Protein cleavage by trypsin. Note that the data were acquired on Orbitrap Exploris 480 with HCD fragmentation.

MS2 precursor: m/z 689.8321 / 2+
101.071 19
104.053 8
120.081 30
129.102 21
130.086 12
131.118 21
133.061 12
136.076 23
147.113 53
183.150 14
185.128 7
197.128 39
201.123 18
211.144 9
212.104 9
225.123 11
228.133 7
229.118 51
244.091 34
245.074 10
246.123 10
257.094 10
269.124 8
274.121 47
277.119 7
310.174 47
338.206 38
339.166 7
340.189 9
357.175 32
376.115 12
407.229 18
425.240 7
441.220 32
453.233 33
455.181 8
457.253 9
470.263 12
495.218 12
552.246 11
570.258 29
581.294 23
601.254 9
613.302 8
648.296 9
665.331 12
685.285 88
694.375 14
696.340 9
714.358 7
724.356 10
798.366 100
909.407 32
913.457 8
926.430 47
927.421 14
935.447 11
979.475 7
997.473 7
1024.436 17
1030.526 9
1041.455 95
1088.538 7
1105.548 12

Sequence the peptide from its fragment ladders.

The uncharged mass of the precursor at m/z 689.8321 (2+) is 1377.650 Da.

y series | from C-terminus | start H2O + H+ (19.018):
y1 147.113: +128.095 = K
y2 310.174: +163.061 = Y
y3 441.220: +131.046 = M
y4 570.258: +129.038 = E
y5 685.285: +115.027 = D
y6 798.366: +113.081 = L/I
y7 926.430: +128.064 = Q
y8 1041.455: +115.025 = D
Last y ion to MH+: 337.20 = an unread stretch

For the b series, read from the N-terminus and start from a proton (1.007):
b? 225.123: +224.116 = an unread stretch
b? 338.206: +113.083 = L/I
b? 453.233: +115.027 = D
b? 581.294: +128.061 = Q
b? 694.375: +113.081 = L/I

These singly charged ions give only part of the sequence: {224.116}LDQLDEMYK. Leu and Ile weigh the same, so both are written L.

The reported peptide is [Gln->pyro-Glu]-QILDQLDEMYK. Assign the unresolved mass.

[Gln->pyro-Glu]-QI weighs 224.116, for the gap of 224.116.
Whole peptide: calculated 1377.649 Da, measured 1377.650.

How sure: near certain
What each peak is: 147.11 (y1+), 310.17 (y2+), 441.22 (y3+), 570.26 (y4+), 685.29 (y5+), 798.37 (y6+), 926.43 (y7+), 1041.46 (y8+), 225.12 (b2+), 338.21 (b3+), 453.23 (b4+), 581.29 (b5+), 694.38 (b6+), 129.10 (y1-H2O+), 130.09 (y1-NH3+), 552.25 (y4-H2O+), 909.41 (y7-NH3+), 1024.44 (y8-NH3+), 197.13 (a2+), 425.24 (a4+), 201.12 (internal LD-CO), 229.12 (internal LD), 244.09 (internal DQ), 245.07 (internal DE), 357.18 (internal LDQ), 376.12 (internal DEM), 470.26 (internal ILDQ), 101.07 (imm. Q), 104.05 (imm. M), 136.08 (imm. Y)